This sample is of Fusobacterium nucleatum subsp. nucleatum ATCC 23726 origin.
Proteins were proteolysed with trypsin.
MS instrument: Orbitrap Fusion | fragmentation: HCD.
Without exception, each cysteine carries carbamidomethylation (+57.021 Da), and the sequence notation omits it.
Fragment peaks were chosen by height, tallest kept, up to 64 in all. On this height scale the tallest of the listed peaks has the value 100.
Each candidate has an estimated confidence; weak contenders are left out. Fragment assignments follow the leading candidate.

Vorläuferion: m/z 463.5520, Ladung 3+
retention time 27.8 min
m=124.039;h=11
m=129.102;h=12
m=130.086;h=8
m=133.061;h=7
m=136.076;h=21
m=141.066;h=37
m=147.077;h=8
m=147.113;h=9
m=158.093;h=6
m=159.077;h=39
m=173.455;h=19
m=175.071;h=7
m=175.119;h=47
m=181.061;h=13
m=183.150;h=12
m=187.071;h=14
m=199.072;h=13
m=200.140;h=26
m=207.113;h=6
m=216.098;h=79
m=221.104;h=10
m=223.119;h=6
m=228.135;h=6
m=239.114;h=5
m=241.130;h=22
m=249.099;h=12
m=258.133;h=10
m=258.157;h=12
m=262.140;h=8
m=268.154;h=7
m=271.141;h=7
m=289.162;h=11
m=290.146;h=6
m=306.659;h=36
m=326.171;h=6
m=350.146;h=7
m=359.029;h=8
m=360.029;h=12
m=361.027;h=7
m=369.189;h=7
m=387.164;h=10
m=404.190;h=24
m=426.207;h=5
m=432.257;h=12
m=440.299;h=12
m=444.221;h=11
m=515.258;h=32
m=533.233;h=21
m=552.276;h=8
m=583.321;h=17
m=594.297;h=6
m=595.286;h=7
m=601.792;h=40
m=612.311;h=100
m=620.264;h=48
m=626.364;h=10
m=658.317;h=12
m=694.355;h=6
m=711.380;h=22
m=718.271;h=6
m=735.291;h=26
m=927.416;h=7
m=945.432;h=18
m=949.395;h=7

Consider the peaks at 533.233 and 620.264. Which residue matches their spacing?
Spacing 87.031 -> serine (S), residue mass 87.032.

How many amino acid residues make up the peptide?
The peptide has 12 residues.

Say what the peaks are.
| m/z | ion |
|---|---|
| 175.119 | y1 |
| 290.146 | y2 |
| 404.190 | y3 |
| 533.233 | y4 |
| 620.264 | y5 |
| 735.291 | y6 |
| 945.432 | y8 |
| 601.792 | y10++ |
| 187.071 | b2 |
| 444.221 | b4 |
| 271.141 | b5++ |
| 158.093 | y1-NH3 |
| 387.164 | y3-NH3 |
| 718.271 | y6-NH3 |
| 927.416 | y8-H2O |
| 426.207 | b4-H2O |
| 159.077 | a2 |
| 326.171 | internal PIN(deam) |

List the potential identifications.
{"GETRPIN(deam)SENDR": "firm, 99%"}

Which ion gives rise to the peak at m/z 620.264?
m/z 620.264 is identified as y5, representing the last 5 residues (SENDR), charge 1+.

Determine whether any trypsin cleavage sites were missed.
No, none.

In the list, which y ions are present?
y1, y2, y3, y4, y5, y6, y8 and y10.